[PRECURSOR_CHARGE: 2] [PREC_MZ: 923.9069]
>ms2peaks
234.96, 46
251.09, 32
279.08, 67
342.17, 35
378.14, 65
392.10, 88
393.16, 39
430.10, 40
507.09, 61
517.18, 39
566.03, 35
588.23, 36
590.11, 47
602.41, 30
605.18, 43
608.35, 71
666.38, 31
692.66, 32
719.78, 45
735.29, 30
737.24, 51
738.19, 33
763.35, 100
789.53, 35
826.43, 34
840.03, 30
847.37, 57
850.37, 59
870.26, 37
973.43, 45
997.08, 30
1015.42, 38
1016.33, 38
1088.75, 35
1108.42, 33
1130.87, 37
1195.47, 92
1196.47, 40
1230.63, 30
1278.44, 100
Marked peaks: 251.09 = a2 | 279.08 = b2 | 378.14 = y3 | 392.10 = b3 | 507.09 = y4 | 608.35 = y5 | 737.24 = y6 | 850.37 = y7 | 1108.42 = y9 | 1195.47 = y10 | 1196.47 = y10 M+1
Rank 1: YDIIM[+15.9949]SEELETEC[+57.0215]AK, 99%
Modified residues: oxidation on M5 and carbamidomethylation on C13 | Elemental formula: C77H123N17O31S2 | Matched intensity: 35% | Cleavages seen: 9 of 14 | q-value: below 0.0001 | Taxon: Trichodesmium erythraeum | Residues the ladder does not order: Y1-D2, I4-M5, C13-K15

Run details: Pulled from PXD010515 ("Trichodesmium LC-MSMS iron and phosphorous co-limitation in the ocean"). Sample species: Trichodesmium erythraeum IMS101. Sample conditions: strain: IMS101. Digestion enzyme: trypsin. Instrument used: Orbitrap Fusion. Fragment tolerance: 0.5 m/z.